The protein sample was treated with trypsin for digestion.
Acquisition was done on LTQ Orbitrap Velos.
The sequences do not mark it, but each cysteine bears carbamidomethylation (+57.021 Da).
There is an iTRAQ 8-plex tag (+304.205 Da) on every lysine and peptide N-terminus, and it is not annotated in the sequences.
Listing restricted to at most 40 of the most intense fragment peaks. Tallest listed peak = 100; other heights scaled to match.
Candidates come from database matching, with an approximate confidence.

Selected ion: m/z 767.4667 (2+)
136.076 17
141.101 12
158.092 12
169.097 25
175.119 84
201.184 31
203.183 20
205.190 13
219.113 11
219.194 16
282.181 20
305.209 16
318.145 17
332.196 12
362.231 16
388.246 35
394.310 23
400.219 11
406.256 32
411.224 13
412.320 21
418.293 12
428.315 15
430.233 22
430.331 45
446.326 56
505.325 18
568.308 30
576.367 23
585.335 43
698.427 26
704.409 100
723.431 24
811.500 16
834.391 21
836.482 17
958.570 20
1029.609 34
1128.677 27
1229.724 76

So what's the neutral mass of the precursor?
Evaluating 2 × (m/z − 1.00728) gives 1532.919 Da.

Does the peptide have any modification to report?
No, there is none to report.

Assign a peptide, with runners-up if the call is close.
TVAFLLPALER (firm, 99%)

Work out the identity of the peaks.
175.12 [y1], 585.34 [y5], 1029.61 [y9], 406.26 [b1], 568.31 [y5-NH3], 1128.68 [y10], 698.43 [y6], 723.43 [b4], 576.37 [b3], 958.57 [y8], 282.18 [int LPA], 505.33 [b2], 811.50 [y7], 411.22 [int PALE], 158.09 [y1-NH3], 332.20 [int AFL], 400.22 [y3-NH3]

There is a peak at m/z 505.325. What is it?
The peak at m/z 505.325 is b2: the first 2 residues (TV), charge 1+.

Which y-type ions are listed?
y1, y5, y6, y7, y8, y9 and y10.

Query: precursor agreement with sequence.
By calculation the m/z is 767.4689, which means an error of -2.9 ppm.